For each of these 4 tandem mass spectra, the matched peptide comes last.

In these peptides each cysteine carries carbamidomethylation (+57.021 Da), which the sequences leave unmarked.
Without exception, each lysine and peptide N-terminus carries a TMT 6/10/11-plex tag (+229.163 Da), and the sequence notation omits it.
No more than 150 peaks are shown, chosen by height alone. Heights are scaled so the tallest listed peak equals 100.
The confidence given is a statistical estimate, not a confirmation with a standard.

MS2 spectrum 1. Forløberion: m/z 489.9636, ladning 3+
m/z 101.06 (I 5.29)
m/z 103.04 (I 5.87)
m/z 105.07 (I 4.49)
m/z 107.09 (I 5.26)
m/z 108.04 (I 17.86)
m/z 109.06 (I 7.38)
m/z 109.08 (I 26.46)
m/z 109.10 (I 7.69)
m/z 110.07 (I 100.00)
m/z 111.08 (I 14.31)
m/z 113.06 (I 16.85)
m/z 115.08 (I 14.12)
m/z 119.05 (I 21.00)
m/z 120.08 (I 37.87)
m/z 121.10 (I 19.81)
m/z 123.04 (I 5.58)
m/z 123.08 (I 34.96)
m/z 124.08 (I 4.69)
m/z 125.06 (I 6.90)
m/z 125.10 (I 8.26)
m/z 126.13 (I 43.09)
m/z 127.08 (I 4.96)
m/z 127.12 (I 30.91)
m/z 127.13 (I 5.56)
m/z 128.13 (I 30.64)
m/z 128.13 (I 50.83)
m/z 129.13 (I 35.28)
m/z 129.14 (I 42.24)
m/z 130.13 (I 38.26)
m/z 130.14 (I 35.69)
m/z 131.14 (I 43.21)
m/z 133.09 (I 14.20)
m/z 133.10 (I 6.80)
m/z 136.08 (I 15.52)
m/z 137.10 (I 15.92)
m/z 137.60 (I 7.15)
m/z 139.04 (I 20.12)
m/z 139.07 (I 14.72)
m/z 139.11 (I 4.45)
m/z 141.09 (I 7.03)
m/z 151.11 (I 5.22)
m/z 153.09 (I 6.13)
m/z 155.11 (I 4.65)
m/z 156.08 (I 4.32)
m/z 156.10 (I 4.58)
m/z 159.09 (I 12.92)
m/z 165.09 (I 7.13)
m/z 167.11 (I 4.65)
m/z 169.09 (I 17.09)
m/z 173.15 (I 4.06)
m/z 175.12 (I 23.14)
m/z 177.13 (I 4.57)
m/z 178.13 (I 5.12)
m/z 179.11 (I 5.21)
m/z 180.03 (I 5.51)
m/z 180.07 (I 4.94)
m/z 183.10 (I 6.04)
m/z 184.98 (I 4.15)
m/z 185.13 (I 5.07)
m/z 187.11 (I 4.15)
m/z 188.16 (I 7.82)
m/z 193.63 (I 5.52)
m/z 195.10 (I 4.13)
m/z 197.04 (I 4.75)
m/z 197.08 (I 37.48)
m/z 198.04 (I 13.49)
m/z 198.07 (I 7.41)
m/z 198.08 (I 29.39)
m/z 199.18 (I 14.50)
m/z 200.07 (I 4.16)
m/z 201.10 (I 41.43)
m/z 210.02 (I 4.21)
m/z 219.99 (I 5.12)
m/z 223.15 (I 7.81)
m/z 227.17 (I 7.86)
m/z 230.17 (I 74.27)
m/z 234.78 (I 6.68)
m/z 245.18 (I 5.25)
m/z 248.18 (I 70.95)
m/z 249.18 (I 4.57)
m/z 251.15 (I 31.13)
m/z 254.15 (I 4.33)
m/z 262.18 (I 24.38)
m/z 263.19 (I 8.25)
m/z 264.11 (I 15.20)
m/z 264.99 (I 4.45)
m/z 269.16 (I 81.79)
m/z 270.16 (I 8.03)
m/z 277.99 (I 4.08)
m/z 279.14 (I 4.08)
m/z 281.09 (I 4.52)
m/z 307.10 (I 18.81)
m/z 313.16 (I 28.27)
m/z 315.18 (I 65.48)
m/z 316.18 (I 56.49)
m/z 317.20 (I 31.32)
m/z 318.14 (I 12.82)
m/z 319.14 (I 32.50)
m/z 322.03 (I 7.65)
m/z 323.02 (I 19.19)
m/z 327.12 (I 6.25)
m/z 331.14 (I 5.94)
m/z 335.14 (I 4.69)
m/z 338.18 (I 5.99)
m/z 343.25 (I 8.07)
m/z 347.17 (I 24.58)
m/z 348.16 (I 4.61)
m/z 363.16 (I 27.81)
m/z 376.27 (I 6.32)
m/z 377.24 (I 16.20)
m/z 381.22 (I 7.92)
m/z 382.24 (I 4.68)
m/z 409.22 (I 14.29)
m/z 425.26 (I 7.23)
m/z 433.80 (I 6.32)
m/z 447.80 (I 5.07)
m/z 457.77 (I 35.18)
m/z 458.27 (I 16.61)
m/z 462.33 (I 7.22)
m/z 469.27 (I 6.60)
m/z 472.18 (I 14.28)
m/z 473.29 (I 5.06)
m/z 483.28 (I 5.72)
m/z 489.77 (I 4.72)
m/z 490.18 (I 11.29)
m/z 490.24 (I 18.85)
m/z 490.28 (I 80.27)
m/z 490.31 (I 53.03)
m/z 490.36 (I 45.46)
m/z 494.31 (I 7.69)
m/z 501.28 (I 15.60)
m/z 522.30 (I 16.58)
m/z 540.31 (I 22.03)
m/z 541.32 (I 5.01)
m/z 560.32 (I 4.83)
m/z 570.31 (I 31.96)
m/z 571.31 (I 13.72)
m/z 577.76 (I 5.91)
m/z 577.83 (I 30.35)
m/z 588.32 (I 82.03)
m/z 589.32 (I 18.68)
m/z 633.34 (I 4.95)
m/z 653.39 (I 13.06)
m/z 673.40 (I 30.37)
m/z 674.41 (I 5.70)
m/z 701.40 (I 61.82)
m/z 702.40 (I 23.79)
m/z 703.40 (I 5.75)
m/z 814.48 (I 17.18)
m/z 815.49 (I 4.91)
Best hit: SPSSLLIASLHL via the M+1 peak (confidence 0.99)
Calculated monoisotopic mass: 1465.8707 Da; Share of listed intensity explained: 41%; Neutral mass: 1466.869 Da (M+1 peak); Order not shown by the fragments: P2-S3, H11-L12
Annotated peaks:
imm(H): 110.07
reporter: 126.13
reporter: 127.12
reporter: 127.13
reporter: 128.13
reporter: 128.13
reporter: 129.13
reporter: 129.14
reporter: 130.13
reporter: 130.14
reporter: 131.14
intact tag: 230.17
y2-H2O+: 251.15
y2+: 269.16
y2+ M+1: 270.16
b1+: 317.20
internal SLH: 338.18
y3+: 382.24
internal ASLH: 409.22
y4+: 469.27
a3+: 473.29
b3-H2O+: 483.28
b3+: 501.28
y5-H2O+: 522.30
y5+: 540.31
y5+ M+1: 541.32
a4+: 560.32
b4-H2O+: 570.31
b4-H2O+ M+1: 571.31
b4+: 588.32
b4+ M+1: 589.32
y6+: 653.39
a5+: 673.40
a5+ M+1: 674.41
b5+: 701.40
b5+ M+1: 702.40
b5+ M+2: 703.40
b6+: 814.48
b6+ M+1: 815.49

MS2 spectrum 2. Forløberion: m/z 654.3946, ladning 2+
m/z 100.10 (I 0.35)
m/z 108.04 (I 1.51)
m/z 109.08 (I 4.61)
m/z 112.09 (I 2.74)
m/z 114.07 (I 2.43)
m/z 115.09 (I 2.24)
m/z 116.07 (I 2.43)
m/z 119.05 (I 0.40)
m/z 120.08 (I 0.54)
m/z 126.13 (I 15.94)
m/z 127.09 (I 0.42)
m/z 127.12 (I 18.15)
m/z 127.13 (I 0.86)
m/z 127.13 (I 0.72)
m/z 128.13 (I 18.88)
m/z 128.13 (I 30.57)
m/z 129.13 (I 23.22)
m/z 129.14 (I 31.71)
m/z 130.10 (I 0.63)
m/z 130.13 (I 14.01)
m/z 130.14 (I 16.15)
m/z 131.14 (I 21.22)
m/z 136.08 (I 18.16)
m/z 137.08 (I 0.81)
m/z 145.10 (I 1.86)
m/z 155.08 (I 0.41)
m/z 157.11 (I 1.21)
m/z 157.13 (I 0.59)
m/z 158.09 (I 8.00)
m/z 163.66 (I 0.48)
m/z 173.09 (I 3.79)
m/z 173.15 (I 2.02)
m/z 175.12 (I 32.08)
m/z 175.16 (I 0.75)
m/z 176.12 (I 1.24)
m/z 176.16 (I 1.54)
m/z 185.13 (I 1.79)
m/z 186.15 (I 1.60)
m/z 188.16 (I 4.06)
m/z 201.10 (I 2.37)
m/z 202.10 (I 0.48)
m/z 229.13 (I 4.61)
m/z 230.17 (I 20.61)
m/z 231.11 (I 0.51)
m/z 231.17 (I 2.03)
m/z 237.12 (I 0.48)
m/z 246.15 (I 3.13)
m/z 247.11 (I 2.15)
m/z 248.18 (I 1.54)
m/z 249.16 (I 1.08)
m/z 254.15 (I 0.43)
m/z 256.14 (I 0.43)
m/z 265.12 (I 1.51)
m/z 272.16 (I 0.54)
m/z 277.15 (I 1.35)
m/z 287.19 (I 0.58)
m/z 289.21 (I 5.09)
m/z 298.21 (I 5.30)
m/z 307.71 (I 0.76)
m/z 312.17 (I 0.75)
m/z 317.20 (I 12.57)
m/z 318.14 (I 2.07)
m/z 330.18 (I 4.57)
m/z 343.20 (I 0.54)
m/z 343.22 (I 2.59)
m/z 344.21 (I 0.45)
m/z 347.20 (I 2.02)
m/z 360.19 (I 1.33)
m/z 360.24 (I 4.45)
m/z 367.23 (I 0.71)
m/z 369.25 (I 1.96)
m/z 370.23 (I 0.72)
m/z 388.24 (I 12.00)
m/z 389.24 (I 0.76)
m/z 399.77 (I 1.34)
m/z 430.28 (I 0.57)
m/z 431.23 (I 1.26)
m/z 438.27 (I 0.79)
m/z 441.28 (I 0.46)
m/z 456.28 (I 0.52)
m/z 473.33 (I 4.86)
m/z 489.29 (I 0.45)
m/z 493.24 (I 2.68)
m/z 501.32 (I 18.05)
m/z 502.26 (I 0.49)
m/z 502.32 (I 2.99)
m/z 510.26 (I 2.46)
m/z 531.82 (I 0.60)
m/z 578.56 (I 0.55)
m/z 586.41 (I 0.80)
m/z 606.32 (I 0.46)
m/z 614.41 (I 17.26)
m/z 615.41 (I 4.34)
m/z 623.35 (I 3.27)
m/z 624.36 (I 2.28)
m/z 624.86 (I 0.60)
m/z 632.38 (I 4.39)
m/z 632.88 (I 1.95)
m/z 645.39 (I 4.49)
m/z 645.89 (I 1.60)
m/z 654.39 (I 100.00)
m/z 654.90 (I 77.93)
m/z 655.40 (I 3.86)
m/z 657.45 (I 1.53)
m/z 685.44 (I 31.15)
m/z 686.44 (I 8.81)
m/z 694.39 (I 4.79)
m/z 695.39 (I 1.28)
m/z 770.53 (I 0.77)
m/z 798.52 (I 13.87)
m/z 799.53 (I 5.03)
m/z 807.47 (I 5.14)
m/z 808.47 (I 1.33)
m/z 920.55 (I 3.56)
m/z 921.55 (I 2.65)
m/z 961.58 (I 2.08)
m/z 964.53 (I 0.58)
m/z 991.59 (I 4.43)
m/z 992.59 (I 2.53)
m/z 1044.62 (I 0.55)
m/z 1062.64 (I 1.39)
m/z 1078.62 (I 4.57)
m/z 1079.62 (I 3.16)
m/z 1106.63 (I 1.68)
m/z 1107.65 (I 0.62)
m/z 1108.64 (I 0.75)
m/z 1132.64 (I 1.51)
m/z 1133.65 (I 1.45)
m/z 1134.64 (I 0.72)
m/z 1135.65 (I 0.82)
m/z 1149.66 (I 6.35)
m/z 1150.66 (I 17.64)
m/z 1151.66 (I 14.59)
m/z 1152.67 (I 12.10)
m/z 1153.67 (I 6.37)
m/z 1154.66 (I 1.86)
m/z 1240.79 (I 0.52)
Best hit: SALLALYTAR (confidence 0.99)
Calculated monoisotopic mass: 1306.7812 Da; Mass error: -5.0 ppm; Share of listed intensity explained: 84%; Neutral mass: 1306.775 Da; Order not shown by the fragments: none
Annotated peaks:
imm(R-NH3): 112.09
reporter: 126.13
reporter: 127.12
reporter: 127.13
reporter: 127.13
reporter: 128.13
reporter: 128.13
reporter: 129.13
reporter: 129.14
reporter: 130.13
reporter: 130.14
reporter: 131.14
imm(Y): 136.08
imm(Y) M+1: 137.08
internal TA-CO: 145.10
internal TA-H2O: 155.08
y1-H2O+: 157.11
internal AL-CO: 157.13
y1-NH3+: 158.09
internal TA: 173.09
y1+: 175.12
y1+ M+1: 176.12
internal AL: 185.13
y2-NH3+: 229.13
intact tag: 230.17
intact tag M+1: 231.17
internal YT-CO: 237.12
y2+: 246.15
internal YT-H2O: 247.11
internal LY-CO: 249.16
internal YT: 265.12
internal LY: 277.15
a1+: 289.21
internal ALL: 298.21
b1+: 317.20
y3-NH3+: 330.18
y3+: 347.20
a2+: 360.24
internal ALLA: 369.25
b2-H2O+: 370.23
b2+: 388.24
b2+ M+1: 389.24
a3+: 473.33
y4-NH3+: 493.24
b3+: 501.32
b3+ M+1: 502.32
y4+: 510.26
a4+: 586.41
y5-NH3+: 606.32
b4+: 614.41
b4+ M+1: 615.41
y5+: 623.35
parent-H2O++: 645.39
parent-H2O++ M+1: 645.89
parent++: 654.39
parent++ M+1: 654.90
parent++ M+2: 655.40
a5+: 657.45
b5+: 685.44
b5+ M+1: 686.44
y6+: 694.39
y6+ M+1: 695.39
a6+: 770.53
b6+: 798.52
b6+ M+1: 799.53
y7+: 807.47
y7+ M+1: 808.47
y8+: 920.55
y8+ M+1: 921.55
b7+: 961.58
y9+: 991.59
y9+ M+1: 992.59
b8-H2O+: 1044.62
b8+: 1062.64

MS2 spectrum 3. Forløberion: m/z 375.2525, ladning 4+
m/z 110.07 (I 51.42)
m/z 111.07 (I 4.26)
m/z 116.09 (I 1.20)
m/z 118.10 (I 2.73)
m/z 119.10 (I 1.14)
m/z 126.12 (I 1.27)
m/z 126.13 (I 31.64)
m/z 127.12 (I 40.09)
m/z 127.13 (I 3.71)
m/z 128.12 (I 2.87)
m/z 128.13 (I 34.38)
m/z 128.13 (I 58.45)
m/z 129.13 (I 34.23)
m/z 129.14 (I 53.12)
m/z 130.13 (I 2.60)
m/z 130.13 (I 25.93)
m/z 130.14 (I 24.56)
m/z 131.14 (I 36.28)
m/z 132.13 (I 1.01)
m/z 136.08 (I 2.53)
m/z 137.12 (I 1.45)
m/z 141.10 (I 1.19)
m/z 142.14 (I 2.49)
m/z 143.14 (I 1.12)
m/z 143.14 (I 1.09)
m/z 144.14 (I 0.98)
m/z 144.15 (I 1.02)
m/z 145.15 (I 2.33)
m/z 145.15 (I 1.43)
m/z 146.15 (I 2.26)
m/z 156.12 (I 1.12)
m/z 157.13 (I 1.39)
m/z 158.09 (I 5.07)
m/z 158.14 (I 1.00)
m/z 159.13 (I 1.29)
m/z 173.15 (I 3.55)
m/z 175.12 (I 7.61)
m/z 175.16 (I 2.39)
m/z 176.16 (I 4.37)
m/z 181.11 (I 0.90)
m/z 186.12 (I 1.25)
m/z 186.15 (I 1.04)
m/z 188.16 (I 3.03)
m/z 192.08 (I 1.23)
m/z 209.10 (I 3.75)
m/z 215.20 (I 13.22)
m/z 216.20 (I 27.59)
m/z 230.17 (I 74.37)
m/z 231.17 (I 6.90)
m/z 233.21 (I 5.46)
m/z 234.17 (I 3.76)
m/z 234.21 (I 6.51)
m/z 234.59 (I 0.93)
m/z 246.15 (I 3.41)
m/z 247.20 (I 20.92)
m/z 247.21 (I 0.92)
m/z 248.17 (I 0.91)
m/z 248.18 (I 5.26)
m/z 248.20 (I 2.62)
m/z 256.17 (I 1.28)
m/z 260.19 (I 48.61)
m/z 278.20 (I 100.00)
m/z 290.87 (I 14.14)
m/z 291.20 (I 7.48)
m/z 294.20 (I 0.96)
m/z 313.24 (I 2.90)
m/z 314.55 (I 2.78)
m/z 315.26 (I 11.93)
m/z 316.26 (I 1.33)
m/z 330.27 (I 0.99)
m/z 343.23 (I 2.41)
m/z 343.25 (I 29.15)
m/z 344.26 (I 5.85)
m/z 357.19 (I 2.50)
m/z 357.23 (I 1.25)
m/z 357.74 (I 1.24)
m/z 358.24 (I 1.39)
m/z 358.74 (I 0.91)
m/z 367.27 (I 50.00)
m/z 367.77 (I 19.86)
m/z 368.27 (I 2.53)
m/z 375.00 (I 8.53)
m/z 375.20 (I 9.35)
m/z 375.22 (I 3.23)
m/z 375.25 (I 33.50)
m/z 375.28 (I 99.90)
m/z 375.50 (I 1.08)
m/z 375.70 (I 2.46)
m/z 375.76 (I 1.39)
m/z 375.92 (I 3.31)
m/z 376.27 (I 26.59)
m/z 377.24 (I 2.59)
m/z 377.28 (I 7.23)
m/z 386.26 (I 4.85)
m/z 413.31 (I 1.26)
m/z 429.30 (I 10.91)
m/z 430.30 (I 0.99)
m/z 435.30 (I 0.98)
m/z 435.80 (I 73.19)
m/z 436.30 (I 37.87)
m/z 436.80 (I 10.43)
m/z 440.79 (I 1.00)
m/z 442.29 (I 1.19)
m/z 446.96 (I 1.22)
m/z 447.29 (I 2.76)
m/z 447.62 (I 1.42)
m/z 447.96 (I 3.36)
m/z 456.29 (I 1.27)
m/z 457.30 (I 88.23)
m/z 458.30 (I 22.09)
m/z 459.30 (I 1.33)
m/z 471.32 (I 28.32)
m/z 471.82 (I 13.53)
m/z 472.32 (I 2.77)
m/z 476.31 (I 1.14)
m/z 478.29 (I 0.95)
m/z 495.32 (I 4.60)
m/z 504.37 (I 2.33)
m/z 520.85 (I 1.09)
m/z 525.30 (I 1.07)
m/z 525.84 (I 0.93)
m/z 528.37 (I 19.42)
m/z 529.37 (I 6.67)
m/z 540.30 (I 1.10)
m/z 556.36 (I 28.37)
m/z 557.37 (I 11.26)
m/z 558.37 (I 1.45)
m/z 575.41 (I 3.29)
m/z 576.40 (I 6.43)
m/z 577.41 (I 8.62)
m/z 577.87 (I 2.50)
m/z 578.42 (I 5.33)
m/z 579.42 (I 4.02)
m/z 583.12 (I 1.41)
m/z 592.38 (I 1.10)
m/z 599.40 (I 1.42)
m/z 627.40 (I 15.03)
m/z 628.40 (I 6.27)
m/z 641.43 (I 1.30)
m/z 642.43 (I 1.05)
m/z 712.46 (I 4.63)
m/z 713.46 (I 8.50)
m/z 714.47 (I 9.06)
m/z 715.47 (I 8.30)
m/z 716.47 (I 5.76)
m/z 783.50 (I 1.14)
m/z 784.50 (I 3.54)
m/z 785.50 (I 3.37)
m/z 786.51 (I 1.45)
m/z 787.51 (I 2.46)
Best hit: LNVAHKK via the M+1 peak (confidence 0.95)
Calculated monoisotopic mass: 1495.9807 Da; Share of listed intensity explained: 65%; Neutral mass: 1496.981 Da (M+1 peak); Order not shown by the fragments: none
Annotated peaks:
imm(H): 110.07
imm(H) M+1: 111.07
reporter: 126.12
reporter: 126.13
reporter: 127.12
reporter: 127.13
reporter: 128.13
reporter: 128.13
reporter: 129.13
reporter: 129.14
reporter: 130.13
reporter: 130.14
reporter: 131.14
internal AH-CO: 181.11
internal AH: 209.10
intact tag: 230.17
intact tag M+1: 231.17
y3+++: 290.87
y3+++ M+1: 291.20
y4+++: 314.55
a1+: 315.26
a1+ M+1: 316.26
b1+: 343.25
b1+ M+1: 344.26
y2++: 367.27
y2++ M+1: 367.77
y2++ M+2: 368.27
parent++++: 375.00
parent++++ M+1: 375.25
parent++++ M+2: 375.50
parent++++ M+3: 375.76
a2+: 429.30
a2+ M+1: 430.30
y3++: 435.80
y3++ M+1: 436.30
y3++ M+2: 436.80
b2+: 457.30
b2+ M+1: 458.30
b2+ M+2: 459.30
y4++: 471.32
y4++ M+1: 471.82
y4++ M+2: 472.32
internal HK: 495.32
y5++: 520.85
a3+: 528.37
a3+ M+1: 529.37
b3+: 556.36
b3+ M+1: 557.37
b3+ M+2: 558.37
y6++: 577.87
a4+: 599.40
b4+: 627.40
b4+ M+1: 628.40

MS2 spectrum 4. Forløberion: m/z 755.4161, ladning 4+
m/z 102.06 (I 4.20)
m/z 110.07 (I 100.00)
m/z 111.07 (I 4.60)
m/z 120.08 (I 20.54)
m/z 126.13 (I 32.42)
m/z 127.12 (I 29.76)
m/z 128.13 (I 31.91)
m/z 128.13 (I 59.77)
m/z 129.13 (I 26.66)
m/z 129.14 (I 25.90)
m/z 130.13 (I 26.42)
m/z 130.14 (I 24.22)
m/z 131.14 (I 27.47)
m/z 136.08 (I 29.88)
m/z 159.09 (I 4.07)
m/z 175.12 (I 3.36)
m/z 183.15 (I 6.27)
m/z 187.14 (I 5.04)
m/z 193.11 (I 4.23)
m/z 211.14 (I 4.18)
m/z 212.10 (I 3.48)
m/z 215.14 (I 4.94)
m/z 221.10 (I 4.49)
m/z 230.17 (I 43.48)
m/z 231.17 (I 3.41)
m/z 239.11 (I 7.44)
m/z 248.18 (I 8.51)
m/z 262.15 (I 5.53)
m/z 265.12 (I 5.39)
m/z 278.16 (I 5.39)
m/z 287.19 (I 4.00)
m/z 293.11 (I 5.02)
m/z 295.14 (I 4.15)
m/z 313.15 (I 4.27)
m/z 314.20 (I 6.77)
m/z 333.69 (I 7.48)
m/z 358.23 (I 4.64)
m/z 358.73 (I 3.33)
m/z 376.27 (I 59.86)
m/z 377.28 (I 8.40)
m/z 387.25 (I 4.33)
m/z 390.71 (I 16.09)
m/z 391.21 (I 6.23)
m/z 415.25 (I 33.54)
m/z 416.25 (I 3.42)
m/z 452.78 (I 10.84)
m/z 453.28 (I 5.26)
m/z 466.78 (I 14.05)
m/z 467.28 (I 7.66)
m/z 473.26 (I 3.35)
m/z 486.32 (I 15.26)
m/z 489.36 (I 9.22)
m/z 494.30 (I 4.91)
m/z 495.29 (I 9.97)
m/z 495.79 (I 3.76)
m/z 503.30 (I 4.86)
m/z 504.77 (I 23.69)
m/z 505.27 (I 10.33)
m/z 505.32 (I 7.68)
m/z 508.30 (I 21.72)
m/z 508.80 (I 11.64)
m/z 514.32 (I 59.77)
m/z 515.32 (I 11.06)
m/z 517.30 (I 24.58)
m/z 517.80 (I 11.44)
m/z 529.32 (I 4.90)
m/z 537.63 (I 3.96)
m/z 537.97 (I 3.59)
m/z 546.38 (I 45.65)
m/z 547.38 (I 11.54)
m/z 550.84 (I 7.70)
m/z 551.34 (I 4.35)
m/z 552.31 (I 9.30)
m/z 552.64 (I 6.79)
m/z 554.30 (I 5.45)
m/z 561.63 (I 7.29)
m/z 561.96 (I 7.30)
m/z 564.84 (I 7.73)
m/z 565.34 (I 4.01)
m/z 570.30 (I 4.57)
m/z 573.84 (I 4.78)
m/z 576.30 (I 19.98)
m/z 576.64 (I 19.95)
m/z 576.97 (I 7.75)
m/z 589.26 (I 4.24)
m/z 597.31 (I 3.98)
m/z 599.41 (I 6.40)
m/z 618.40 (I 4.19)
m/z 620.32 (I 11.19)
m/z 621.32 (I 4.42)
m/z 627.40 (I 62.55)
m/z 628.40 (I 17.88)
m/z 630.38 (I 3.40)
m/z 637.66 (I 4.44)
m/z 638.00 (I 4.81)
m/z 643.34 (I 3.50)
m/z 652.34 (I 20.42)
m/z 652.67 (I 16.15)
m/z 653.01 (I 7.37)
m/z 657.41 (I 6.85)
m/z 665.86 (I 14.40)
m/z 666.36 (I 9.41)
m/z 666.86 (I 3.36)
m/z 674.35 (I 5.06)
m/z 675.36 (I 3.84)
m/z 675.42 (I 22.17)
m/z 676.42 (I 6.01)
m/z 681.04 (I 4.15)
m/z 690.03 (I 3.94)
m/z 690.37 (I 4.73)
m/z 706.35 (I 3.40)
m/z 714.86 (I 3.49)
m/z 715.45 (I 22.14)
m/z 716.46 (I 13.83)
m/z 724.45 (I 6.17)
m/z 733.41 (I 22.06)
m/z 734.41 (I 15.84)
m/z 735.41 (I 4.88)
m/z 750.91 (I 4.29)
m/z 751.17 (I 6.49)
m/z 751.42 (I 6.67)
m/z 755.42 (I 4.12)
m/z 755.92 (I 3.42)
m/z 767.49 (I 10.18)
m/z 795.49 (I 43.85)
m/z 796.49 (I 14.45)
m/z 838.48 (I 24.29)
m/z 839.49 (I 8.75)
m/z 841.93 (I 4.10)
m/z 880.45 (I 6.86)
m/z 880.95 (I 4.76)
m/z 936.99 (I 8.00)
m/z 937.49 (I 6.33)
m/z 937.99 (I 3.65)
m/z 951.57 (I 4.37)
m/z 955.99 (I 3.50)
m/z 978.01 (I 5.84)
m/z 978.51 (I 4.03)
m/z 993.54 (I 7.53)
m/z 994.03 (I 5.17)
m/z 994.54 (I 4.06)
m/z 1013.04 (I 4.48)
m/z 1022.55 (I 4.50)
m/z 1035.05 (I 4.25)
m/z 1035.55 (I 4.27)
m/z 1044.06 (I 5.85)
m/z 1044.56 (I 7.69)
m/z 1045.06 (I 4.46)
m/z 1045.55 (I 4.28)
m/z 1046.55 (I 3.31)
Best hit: GQVLPAHTLLNTVDVELIYEGIK, carrying a calcium ion in place of two protons (+37.947 Da) at an undetermined site (confidence 0.90)
Neutral mass: 3017.635 Da
Annotated peaks:
imm(E): 102.06
imm(H): 110.07
imm(H) M+1: 111.07
reporter: 126.13
reporter: 127.12
reporter: 128.13
reporter: 128.13
reporter: 129.13
reporter: 129.14
reporter: 130.13
reporter: 130.14
reporter: 131.14
imm(Y): 136.08
internal LP-CO: 183.15
internal TL-CO: 187.14
internal LP: 211.14
internal TL: 215.14
internal HT-H2O: 221.10
intact tag: 230.17
intact tag M+1: 231.17
internal HT: 239.11
internal YE-CO: 265.12
b1+: 287.19
internal YE: 293.11
y1+: 376.27
y1+ M+1: 377.28
a2+: 387.25
b2+: 415.25
b2+ M+1: 416.25
b7++: 466.78
b7++ M+1: 467.28
a3+: 486.32
y2+: 489.36
b8-H2O++: 508.30
b8-H2O++ M+1: 508.80
b3+: 514.32
b3+ M+1: 515.32
b8++: 517.30
b8++ M+1: 517.80
y3+: 546.38
y3+ M+1: 547.38
b9-H2O++: 564.84
b9-H2O++ M+1: 565.34
b9++: 573.84
a4+: 599.41
b4+: 627.40
b4+ M+1: 628.40
b10++: 630.38
y4-H2O+: 657.41
y9++: 665.86
y9++ M+1: 666.36
y9++ M+2: 666.86
y4+: 675.42
y4+ M+1: 676.42
y10-NH3++: 714.86
b5+: 724.45
parent-H2O++++: 750.91
parent-NH3++++: 751.17
parent-NH3++++ M+1: 751.42
parent++++: 755.42
a6+: 767.49
b6+: 795.49
b6+ M+1: 796.49
y5+: 838.48
y5+ M+1: 839.49
y13++: 880.45
y13++ M+1: 880.95
y14++: 936.99
y14++ M+1: 937.49
y14++ M+2: 937.99
y6+: 951.57
b16++: 978.01
b16++ M+1: 978.51
y15++: 993.54
y15++ M+1: 994.03
y15++ M+2: 994.54
y16-H2O++: 1035.05
y16-H2O++ M+1: 1035.55
y16++: 1044.06
y16++ M+1: 1044.56
y16++ M+2: 1045.06

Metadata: The sample was prepared from Mus musculus. Recorded for this sample: material: CD4+ T cell blasts; extract: streptavidin affinity purification; mixed: p110δ-AviTag vs control pull-down, unstimulated vs TCR-stimulated. Proteins were proteolysed with trypsin. MS/MS on Q Exactive Plus, fragmentation by HCD.